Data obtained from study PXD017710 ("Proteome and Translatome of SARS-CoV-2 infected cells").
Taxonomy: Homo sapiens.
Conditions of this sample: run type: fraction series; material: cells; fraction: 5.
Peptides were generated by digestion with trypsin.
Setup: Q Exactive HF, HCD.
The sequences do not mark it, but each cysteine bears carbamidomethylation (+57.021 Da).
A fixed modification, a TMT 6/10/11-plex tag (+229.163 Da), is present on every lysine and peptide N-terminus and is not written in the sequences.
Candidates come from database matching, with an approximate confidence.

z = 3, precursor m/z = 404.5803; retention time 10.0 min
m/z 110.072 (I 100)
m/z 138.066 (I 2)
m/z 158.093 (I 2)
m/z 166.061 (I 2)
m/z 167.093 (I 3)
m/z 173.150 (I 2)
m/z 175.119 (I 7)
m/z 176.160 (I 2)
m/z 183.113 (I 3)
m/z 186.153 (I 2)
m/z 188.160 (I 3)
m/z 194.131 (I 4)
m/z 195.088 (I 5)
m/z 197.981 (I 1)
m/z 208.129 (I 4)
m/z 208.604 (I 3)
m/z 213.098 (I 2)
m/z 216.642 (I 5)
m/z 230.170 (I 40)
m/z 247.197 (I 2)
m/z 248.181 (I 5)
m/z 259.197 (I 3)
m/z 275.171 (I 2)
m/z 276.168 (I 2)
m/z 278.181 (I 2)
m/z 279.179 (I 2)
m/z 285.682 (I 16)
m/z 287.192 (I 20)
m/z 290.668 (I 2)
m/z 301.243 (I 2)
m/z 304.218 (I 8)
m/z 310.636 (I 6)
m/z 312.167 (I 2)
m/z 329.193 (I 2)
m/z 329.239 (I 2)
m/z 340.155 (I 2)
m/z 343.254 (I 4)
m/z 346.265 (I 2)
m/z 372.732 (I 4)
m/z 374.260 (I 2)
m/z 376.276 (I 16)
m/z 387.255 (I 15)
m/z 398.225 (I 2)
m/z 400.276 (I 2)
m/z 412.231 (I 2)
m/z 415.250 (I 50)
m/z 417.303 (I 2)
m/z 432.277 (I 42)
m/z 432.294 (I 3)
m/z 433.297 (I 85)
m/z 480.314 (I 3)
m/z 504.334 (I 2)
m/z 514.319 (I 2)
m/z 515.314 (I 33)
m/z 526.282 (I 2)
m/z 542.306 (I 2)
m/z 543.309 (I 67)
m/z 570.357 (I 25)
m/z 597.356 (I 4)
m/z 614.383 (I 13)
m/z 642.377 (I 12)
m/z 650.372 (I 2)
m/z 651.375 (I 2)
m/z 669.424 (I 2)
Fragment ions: 376.276 [y1], 433.297 [y2], 570.357 [y3], 285.682 [y3++], 669.424 [y4], 287.192 [b1], 415.250 [b2], 543.309 [b3], 642.377 [b4], 398.225 [b2-NH3], 526.282 [b3-NH3], 259.197 [a1], 387.255 [a2], 515.314 [a3], 614.383 [a4], 167.093 [internal-HG-CO], 195.088 [internal-HG], 110.072 [imm. H], 230.170 [tag ion]
Possible peptides:
* GQQVHGK [near certain, 99%]
Calculated monoisotopic mass: 1210.7188 Da
Intensity explained: 76%
Backbone bonds with an ion: 6 of 6
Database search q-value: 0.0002
Protein match: Starch-binding domain-containing protein 1 (STBD1, O95210)
Organism: Homo sapiens
Order not fixed by the main ion series: none